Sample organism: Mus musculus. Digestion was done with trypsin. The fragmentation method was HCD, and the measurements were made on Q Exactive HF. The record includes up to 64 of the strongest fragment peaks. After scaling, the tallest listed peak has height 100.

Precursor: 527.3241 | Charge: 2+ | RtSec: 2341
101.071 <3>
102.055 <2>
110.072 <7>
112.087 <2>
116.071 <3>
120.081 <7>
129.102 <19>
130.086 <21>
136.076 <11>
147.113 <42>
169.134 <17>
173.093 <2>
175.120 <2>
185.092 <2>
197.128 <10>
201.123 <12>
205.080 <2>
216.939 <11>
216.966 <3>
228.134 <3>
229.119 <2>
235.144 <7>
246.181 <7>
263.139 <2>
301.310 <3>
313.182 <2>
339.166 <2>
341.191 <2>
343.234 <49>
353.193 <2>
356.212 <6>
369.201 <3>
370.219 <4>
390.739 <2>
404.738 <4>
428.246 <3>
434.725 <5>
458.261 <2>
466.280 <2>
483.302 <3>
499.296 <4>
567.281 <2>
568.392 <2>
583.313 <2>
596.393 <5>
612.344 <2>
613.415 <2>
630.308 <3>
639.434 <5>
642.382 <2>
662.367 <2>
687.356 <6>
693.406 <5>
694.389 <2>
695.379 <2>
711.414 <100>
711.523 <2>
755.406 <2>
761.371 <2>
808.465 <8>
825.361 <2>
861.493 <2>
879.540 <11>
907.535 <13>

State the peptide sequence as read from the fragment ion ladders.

Precursor at m/z 527.3241 and 2+, hence neutral mass 1052.634 Da.

y ions in order from the C-terminus, measured from water plus a proton (19.018):
y1 147.113: +128.095 = K
y2 246.181: +99.068 = V
y3 343.234: +97.053 = P
y4 458.261: +115.027 = D
Between the last y ion and the whole peptide (MH+): 595.38 = a gap, not read here

b series read N-terminus first; origin at a proton (1.007):
b 370.219: +369.212 = a gap, not read here
b 483.302: +113.083 = L/I
b 596.393: +113.091 = L/I
b 711.414: +115.021 = D
b 808.465: +97.051 = P
b 907.535: +99.070 = V
The whole peptide (MH+ - H2O) lies 128.10 above the last b ion, matching K

Result: {369.212}LLDPVK, incomplete where a mass is shown. Read L as L or I.

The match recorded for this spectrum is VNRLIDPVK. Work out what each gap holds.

Gap 369.212 -> VNR (369.212)
Calculated mass 1052.634 Da; observed 1052.634 Da.

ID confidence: confident
Peak annotations: 711.414 (b6); 343.234 (y3); 147.113 (y1); 130.086 (y1-NH3); 129.102 (y1-H2O); 169.134 (int(PV-CO)); 907.535 (b8); 201.123 (int(ID-CO)); 879.540 (a8); 197.128 (int(PV)); 808.465 (b7); 246.181 (y2); 356.212 (b6(2+)); 596.393 (b5); 693.406 (b6-H2O); 404.738 (b7(2+)); 370.219 (b3); 483.302 (b4); 229.119 (int(ID)); 568.392 (a5); 353.193 (b3-NH3); 694.389 (b6-NH3); 466.280 (b4-NH3); 112.087 (imm R-NH3); 458.261 (y4)